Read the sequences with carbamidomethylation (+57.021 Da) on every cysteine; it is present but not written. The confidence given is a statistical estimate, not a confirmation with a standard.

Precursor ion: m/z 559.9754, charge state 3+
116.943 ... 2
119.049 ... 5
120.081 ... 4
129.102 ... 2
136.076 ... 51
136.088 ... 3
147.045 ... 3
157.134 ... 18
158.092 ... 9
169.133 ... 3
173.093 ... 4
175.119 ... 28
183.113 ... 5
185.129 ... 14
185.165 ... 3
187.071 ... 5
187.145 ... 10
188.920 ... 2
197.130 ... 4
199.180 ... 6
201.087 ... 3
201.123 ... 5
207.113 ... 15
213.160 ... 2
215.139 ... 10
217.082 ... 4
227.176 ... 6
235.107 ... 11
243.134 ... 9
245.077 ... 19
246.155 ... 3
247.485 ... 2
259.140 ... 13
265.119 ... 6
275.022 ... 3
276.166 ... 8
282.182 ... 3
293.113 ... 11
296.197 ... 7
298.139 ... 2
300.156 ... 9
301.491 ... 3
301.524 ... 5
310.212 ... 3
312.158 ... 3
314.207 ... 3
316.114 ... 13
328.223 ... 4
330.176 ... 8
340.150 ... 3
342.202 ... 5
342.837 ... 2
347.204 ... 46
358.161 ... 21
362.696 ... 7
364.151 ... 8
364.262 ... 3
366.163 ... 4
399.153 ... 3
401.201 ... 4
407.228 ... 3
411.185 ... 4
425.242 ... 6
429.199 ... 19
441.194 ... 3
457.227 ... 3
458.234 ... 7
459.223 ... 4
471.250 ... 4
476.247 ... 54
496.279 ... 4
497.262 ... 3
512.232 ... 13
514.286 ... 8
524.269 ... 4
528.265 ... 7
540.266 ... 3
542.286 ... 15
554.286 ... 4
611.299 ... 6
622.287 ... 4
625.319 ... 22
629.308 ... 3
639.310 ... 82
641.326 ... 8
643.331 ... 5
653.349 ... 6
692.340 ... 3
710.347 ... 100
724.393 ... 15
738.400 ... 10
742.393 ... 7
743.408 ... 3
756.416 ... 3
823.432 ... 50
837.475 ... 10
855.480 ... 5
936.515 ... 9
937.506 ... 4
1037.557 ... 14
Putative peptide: LADELVTLLAYEATR
Posterior probability: 0.99
Modifications: none
Calculated monoisotopic mass: 1676.8985 Da
Matched intensity: 82%
Bond coverage: 13 of 14
Protein: Uracil phosphoribosyltransferase (upp, A0ABY6IB11)
Species: Streptomyces peucetius
Assignments: 710.347 -> y6+, 639.310 -> y5+, 476.247 -> y4+, 136.076 -> immonium Y, 823.432 -> y7+, 347.204 -> y3+, 175.119 -> y1+, 358.161 -> internal DEL, 245.077 -> internal DE, 429.199 -> b4+, 157.134 -> a2+, 724.393 -> b7-H2O+, 207.113 -> internal AY-CO, 542.286 -> b5+, 185.129 -> b2+, 1037.557 -> y9+, 259.140 -> y2-NH3+, 316.114 -> internal ADE, 235.107 -> internal AY, 293.113 -> internal YE, 187.145 -> internal TL-CO, 837.475 -> b8-H2O+, 215.139 -> internal TL, 300.156 -> b3+, 936.515 -> y8+, 243.134 -> internal EL, 158.092 -> y1-NH3+, 514.286 -> a5+, 364.151 -> internal AYE, 276.166 -> y2+, 330.176 -> y3-NH3+, 296.197 -> internal LVT-H2O, 742.393 -> b7+, 458.234 -> y4-H2O+, 265.119 -> internal YE-CO, 227.176 -> internal LL, 199.180 -> internal LL-CO, 855.480 -> b8+, 201.123 -> internal VT, 183.113 -> internal VT-H2O, 342.202 -> internal ELV, 187.071 -> internal AD, 411.185 -> b4-H2O+, 622.287 -> y5-NH3+, 524.269 -> b5-H2O+, 173.093 -> internal AT, 401.201 -> a4+, 328.223 -> internal TLL, 459.223 -> y4-NH3+, 217.082 -> internal DE-CO, 197.130 -> internal TL-H2O, 340.150 -> internal DEL-H2O, 457.227 -> internal DELV, 185.165 -> internal LV-CO, 310.212 -> internal TLL-H2O, 314.207 -> internal LVT, 201.087 -> internal EA, 692.340 -> y6-H2O+, 213.160 -> internal LV

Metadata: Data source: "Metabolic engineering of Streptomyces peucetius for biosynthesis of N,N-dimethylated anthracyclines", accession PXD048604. Taxonomy: Streptomyces peucetius subsp. caesius. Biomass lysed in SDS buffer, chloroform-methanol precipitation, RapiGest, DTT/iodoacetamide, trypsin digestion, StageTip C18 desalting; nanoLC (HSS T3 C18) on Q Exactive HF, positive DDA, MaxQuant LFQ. Digestion enzyme: trypsin. Spectra from Q Exactive HF, fragmentation method HCD.